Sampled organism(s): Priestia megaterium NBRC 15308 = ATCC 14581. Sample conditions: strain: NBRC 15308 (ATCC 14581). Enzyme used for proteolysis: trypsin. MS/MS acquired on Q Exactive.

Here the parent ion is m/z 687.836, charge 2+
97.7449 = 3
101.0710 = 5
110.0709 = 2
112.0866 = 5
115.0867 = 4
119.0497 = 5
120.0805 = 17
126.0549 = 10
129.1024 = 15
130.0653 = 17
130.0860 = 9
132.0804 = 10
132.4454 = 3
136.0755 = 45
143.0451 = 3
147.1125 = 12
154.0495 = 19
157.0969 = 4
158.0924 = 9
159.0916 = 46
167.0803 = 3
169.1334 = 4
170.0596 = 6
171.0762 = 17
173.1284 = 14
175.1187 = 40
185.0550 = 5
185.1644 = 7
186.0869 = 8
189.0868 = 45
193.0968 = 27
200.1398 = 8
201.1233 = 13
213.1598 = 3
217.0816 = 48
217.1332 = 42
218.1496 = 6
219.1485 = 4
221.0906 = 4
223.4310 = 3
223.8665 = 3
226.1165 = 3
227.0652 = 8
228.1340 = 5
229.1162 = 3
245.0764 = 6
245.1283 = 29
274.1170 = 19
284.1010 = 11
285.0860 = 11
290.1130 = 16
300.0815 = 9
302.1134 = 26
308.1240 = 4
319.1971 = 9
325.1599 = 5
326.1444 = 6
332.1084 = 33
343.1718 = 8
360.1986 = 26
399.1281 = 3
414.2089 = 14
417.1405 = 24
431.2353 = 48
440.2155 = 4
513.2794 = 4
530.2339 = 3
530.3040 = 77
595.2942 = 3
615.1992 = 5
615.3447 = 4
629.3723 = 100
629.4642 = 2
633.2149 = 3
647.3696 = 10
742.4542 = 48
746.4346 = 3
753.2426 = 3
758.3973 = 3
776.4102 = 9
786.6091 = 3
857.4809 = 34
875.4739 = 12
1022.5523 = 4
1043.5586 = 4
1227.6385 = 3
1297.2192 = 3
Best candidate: SEDWDIVVAGQR (prob. 0.80); else SEDWDLVVAGQR (prob. 0.15)
Precursor neutral mass: 1373.657 Da
Ions assigned (first sequence): 175.1187 [y1]; 360.1986 [y3]; 431.2353 [y4]; 530.3040 [y5]; 629.3723 [y6]; 742.4542 [y7]; 857.4809 [y8]; 1043.5586 [y9]; 217.0816 [b2]; 332.1084 [b3]; 633.2149 [b5]; 158.0924 [y1-NH3]; 343.1718 [y3-NH3]; 414.2089 [y4-NH3]; 513.2794 [y5-NH3]; 615.1992 [b5-H2O]; 189.0868 [a2]; 185.1644 [int(IV-CO)]; 186.0869 [int(GQ)]; 201.1233 [int(DI-CO)]; 213.1598 [int(IV)]; 227.0652 [int(ED-H2O)]; 228.1340 [int(VAG)]; 229.1162 [int(DI)]; 245.0764 [int(ED)]; 274.1170 [int(DW-CO)]; 302.1134 [int(DW)]; 417.1405 [int(DWD)]; 101.0710 [immonium Q]; 112.0866 [immonium R-NH3]; 159.0916 [immonium W]